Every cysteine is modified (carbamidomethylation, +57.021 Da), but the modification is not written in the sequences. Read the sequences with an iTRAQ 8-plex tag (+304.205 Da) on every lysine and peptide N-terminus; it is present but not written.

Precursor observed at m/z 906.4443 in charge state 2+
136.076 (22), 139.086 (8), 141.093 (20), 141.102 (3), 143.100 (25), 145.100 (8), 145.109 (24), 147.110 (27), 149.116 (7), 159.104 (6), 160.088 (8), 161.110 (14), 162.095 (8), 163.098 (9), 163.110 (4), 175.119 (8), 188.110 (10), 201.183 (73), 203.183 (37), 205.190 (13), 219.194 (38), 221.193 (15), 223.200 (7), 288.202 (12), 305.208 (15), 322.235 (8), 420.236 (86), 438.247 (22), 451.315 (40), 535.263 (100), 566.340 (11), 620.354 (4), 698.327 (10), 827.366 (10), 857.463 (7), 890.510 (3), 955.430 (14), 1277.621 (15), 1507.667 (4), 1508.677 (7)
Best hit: DN[+0.9840]YEQYQDK (99%)
Formula: C65[13C]14H118N18[15N]2O28
Monoisotopic mass: 1810.8835 Da
Precursor error: -5.2 ppm
Backbone bonds with an ion: 7 of 8
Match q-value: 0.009
Source protein: thioredoxin-dependent peroxiredoxin (MAE_60930, B0JK61)
Measured neutral mass: 1810.874 Da
Order not shown by the fragments: Y6-Q7
Interpreted peaks: b(2) (535.263), b(1) (420.236), y(1) (451.315), immonium Y (136.076), y(7) (1277.621), cleaved tag (305.208), b(5) (955.430), y(2) (566.340), b(4) (827.366), b(3) (698.327), y(4) (857.463)

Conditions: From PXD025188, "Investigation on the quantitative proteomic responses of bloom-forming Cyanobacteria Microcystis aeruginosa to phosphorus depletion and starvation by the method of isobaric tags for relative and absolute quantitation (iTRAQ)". Sample: Microcystis aeruginosa. Recorded for this sample: strain: FACHB-905; material: cells; medium: BG-11 with varied phosphorus; time: 7 days; mixed conditions: phosphorus 5.4 mg/L (2 replicates), 0.054 mg/L (3 replicates), 0 mg/L (3 replicates); fraction: SCX fraction 8. Proteins were subjected to digestion with trypsin. Spectra from Q Exactive HF, fragmentation method HCD.